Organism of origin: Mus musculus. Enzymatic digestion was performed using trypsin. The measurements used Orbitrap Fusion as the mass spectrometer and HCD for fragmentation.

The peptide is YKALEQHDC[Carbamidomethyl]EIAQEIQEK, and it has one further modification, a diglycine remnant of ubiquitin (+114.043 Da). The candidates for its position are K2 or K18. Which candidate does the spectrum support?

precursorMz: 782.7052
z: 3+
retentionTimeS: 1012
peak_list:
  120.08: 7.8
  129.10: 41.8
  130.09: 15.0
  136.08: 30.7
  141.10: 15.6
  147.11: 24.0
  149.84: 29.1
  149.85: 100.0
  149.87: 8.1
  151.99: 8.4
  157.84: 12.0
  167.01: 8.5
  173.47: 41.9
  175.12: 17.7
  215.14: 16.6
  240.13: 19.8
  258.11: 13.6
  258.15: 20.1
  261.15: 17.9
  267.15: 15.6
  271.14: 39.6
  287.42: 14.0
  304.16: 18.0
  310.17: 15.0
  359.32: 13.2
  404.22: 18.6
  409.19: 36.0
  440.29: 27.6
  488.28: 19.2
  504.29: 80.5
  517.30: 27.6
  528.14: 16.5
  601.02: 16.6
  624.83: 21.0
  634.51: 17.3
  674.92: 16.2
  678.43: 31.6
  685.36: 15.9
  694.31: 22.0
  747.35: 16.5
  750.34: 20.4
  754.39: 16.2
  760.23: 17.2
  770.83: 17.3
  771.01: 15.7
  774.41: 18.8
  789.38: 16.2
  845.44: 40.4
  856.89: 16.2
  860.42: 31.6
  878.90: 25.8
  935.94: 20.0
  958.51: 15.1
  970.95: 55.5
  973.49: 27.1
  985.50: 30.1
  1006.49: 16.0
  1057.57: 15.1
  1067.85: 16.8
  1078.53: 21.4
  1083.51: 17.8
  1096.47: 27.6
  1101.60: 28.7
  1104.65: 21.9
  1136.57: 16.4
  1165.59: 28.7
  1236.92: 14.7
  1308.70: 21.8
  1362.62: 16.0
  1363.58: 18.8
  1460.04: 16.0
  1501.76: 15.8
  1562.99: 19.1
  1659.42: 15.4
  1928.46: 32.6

y4+ at 517.30, y7+ at 845.44 and y16++ at 970.95 can be explained by K2 but not by K18. The site of modification is K2; the peptide is YK[GG]ALEQHDC[Carbamidomethyl]EIAQEIQEK.

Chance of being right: 0.99
Explained peaks:
147.11	y1+ +K
404.22	y3+ +QE
517.30	y4+ +I
774.41	y6+ +QE
845.44	y7+ +A
958.51	y8+ +I
1362.62	y11+ +DC[Carbamidomethyl]E
750.34	y12++ +H
878.90	y14++ +EQ
970.95	y16++ +AL
129.10	y1-H2O+
130.09	y1-NH3+
258.15	y2-H2O+
1083.51	y17-NH3++
136.08	immonium Y